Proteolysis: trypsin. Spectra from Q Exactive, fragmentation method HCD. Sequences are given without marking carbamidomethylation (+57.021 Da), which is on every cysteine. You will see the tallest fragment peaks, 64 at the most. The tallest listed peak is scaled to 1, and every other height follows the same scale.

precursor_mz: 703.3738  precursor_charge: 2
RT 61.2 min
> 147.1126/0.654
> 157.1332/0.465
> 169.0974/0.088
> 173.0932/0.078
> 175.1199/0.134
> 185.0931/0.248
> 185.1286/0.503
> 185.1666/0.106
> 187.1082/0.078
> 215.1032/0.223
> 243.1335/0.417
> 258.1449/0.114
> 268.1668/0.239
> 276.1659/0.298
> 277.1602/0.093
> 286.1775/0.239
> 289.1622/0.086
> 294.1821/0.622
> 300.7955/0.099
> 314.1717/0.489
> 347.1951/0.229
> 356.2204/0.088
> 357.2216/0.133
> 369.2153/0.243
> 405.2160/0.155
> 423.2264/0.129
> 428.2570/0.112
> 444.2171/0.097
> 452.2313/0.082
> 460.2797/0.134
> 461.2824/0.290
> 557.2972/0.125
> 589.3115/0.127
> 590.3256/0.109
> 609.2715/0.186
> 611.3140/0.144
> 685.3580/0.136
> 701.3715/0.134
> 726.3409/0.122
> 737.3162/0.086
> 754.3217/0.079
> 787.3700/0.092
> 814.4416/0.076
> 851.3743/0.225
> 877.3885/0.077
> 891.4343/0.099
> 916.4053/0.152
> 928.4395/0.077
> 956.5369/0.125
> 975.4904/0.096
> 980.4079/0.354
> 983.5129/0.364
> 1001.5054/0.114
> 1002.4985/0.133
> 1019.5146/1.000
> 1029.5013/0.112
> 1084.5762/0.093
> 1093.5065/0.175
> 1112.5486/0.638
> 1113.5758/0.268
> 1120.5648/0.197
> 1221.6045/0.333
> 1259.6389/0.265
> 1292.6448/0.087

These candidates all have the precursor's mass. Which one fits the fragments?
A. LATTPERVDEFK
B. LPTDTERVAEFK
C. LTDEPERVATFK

Option A: LATTPERVDEFK. b and y ion matches: 13 for A, 7 for B and 5 for C.

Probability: 90%
Fragment ions:
- y1+, 147.11
- y2+, 294.18
- y3+, 423.23
- y8+, 1019.51
- y9+, 1120.56
- y10+, 1221.60
- y10++, 611.31
- y11+, 1292.64
- b2+, 185.13
- b3+, 286.18
- b9+, 983.51
- b10+, 1112.55
- b11+, 1259.64
- y3-H2O+, 405.22
- y8-H2O+, 1001.51
- y8-NH3+, 1002.50
- b3-H2O+, 268.17
- b4-H2O+, 369.22
- a2+, 157.13
- internal AT, 173.09
- internal VD-CO, 187.11
- internal VD, 215.10
- internal PERVDE, 726.34